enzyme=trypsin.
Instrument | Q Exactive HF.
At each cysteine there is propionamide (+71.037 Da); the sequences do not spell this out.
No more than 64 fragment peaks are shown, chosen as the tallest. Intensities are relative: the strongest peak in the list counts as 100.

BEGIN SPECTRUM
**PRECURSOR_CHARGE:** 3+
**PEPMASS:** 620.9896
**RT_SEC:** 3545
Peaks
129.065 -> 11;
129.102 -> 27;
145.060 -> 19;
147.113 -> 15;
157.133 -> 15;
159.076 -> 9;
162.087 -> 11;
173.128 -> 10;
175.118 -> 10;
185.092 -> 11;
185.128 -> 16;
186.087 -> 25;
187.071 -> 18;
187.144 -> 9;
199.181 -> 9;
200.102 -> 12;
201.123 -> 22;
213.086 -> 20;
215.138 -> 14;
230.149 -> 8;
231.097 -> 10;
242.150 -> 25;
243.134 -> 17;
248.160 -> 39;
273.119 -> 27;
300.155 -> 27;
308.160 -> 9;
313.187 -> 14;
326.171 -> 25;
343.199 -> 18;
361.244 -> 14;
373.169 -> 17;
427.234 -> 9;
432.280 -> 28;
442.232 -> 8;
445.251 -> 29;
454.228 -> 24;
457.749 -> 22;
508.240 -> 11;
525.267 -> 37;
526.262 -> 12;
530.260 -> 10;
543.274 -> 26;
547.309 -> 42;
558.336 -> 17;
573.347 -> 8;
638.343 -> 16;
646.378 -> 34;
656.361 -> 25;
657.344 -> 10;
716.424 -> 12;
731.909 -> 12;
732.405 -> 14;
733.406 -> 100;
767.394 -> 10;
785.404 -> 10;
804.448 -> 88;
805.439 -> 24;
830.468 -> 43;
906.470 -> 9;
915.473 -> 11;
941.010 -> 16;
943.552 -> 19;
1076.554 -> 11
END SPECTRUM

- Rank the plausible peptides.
  ETLQALESGQASVDAITK
Confidence in the match: 99%

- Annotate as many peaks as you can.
  y1 = 147.113; y2 = 248.160; y3 = 361.244; y4 = 432.280; y5 = 547.309; y6 = 646.378; y7 = 733.406; y8 = 804.448; y11 = 1076.554; b2 = 231.097; b5 = 543.274; b6 = 656.361; b7 = 785.404; y1-H2O = 129.102; y2-H2O = 230.149; y9-NH3 = 915.473; y9-H2O^2+ = 457.749; y11-NH3^2+ = 530.260; b2-H2O = 213.086; b3-H2O = 326.171; b4-H2O = 454.228; b5-H2O = 525.267; b6-H2O = 638.343; b7-H2O = 767.394; int SG = 145.060; int AL-CO = 157.133; int AS = 159.076; int AL = 185.128; int GQ = 186.087; int TL-CO = 187.144; int QA = 200.102; int TL = 215.138; int LQ = 242.150; int LE = 243.134; int SGQ = 273.119; int LQA = 313.187; int TLQ = 343.199; int ASVD = 373.169; int QALE = 442.232
Probable second peptide in the scan: ADLINNLGTIAK, 2+, precursor 621.86. Ions: b2 = 187.071; b3 = 300.155; y7 = 716.424; y8 = 830.468; y9 = 943.552